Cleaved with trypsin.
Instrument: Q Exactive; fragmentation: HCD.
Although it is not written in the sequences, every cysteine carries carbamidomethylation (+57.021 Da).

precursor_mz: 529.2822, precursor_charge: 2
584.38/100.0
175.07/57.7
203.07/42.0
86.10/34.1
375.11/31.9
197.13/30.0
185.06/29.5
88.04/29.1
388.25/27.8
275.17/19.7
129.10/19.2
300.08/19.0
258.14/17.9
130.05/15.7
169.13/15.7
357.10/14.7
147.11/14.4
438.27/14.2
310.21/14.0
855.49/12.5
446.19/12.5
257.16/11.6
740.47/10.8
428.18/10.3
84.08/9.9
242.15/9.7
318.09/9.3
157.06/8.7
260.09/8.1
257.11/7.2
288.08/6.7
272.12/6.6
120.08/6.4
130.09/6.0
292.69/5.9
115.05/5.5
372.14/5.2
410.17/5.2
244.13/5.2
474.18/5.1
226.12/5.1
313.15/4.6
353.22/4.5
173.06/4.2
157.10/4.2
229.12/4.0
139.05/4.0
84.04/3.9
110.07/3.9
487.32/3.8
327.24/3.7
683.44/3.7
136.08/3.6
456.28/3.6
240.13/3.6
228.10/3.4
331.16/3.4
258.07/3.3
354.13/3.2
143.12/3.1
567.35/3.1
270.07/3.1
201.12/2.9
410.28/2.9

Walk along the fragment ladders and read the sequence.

Precursor neutral mass is 1056.550 Da (m/z 529.2822, charge state 2+).

y series, read from the C-terminus, starting from water plus a proton (19.018):
y1 147.11: +128.09 = K
y2 275.17: +128.06 = Q
y3 388.25: +113.08 = L/I
y4 487.32: +99.07 = V
y5 584.38: +97.06 = P
y6 683.44: +99.06 = V
y7 740.47: +57.03 = G
y8 855.49: +115.02 = D
From: last y ion; to: whole peptide (MH+); difference: 202.07 = a gap consistent with A + M, or D + S

b ladder (N-terminus first), start = proton (1.007):
b2 203.07: +202.06 = a gap consistent with A + M, or D + S
b3 318.09: +115.02 = D
b4 375.11: +57.02 = G
b5 474.18: +99.07 = V

These singly charged ions give only part of the sequence: {202.06}DGVPVLQK. L is written for L/I.

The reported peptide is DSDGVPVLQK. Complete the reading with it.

DS accounts for the 202.06 gap (calc. 202.059).
Peptide mass: 1056.545 Da (calculated).

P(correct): 0.99
Fragment annotation: imm. Q-NH3 84.04, imm. K-NH3 84.08, imm. L/I 86.10, a1 88.04, y1-H2O 129.10, y1-NH3 130.09, y1 147.11, int. GV 157.10, int. VP-CO 169.13, int. DG 173.06, a2 175.07, b2-H2O 185.06, int. VP 197.13, b2 203.07, int. LQ 242.15, y2-H2O 257.16, y2-NH3 258.14, int. SDG 260.09, int. DGV 272.12, y2 275.17, y5^2 292.69, b3-H2O 300.08, int. PVL 310.21, b3 318.09, int. GVPV 353.22, b4-H2O 357.10, b4 375.11, y3 388.25, int. PVLQ 438.27, a5 446.19, b5 474.18, y4 487.32, y5-NH3 567.35, y5 584.38, y6 683.44, y7 740.47, y8 855.49